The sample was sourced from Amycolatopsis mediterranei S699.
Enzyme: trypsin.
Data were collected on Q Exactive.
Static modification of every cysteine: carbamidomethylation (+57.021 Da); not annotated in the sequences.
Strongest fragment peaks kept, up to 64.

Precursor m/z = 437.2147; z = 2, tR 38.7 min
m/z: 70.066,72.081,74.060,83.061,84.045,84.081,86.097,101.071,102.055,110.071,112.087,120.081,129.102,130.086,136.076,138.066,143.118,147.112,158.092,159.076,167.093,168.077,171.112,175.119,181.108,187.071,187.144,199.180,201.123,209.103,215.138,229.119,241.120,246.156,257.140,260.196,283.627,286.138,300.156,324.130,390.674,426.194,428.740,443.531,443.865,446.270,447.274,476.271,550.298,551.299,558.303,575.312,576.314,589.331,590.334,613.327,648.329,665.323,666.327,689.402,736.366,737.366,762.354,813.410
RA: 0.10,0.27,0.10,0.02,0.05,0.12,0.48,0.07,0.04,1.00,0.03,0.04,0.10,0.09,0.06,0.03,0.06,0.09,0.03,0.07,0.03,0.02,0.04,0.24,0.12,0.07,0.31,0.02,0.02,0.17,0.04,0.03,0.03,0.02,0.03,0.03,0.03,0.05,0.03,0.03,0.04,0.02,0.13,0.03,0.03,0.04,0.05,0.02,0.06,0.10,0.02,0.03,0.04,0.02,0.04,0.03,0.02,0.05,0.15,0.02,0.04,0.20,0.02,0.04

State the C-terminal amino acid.
Arginine (R)

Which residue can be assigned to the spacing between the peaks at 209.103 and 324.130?
For a gap of 115.027, the match is aspartate (D), with residue mass 115.027.

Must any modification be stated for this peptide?
The answer is no.

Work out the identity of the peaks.
m/z 86.097: immonium L/I
m/z 110.071: immonium H
m/z 112.087: immonium R-NH3
m/z 120.081: immonium F
m/z 158.092: y1-NH3+
m/z 159.076: AD-CO internal
m/z 175.119: y1+
m/z 181.108: a2+
m/z 187.071: AD internal
m/z 201.123: DL-CO internal
m/z 209.103: b2+
m/z 229.119: DL internal
m/z 300.156: ADL internal
m/z 324.130: b3+
m/z 550.298: y4+
m/z 665.323: y5+
m/z 736.366: y6+

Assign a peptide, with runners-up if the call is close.
HADLFDR
Chance of being right: 95%